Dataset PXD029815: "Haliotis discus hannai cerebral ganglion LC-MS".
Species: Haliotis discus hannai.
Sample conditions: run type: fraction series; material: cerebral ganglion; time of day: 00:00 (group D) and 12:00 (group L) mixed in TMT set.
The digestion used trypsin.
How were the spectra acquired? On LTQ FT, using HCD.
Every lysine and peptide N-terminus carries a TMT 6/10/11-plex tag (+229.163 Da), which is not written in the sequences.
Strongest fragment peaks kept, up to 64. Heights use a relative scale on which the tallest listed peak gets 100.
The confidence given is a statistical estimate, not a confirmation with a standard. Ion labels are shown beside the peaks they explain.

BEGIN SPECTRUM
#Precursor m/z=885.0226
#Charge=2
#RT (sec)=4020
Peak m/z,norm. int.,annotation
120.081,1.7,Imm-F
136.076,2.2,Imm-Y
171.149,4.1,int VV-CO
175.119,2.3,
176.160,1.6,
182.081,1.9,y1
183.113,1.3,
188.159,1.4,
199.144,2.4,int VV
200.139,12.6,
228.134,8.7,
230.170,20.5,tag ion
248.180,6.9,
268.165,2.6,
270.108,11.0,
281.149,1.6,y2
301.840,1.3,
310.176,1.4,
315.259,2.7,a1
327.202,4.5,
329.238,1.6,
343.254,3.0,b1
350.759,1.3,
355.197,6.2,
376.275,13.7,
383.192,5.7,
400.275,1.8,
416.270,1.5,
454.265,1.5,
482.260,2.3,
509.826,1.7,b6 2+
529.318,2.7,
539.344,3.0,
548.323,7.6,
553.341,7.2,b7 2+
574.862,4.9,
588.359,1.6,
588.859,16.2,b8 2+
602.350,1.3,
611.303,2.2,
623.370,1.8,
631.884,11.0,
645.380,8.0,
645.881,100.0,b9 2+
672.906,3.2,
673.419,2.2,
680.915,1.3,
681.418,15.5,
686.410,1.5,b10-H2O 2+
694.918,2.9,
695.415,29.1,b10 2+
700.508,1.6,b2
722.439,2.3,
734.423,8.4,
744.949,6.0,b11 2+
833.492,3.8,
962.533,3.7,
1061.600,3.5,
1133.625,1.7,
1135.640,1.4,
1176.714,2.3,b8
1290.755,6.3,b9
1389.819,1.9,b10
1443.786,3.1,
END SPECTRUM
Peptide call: LKGFGGSANVVVY
Reliability: 99%
PTMs: only the fixed ones
Elemental formula: C77[13C]8H135N17[15N]2O21
Theoretical neutral mass: 1768.0289 Da
Matched intensity: 53%
Bond coverage: 9 of 12
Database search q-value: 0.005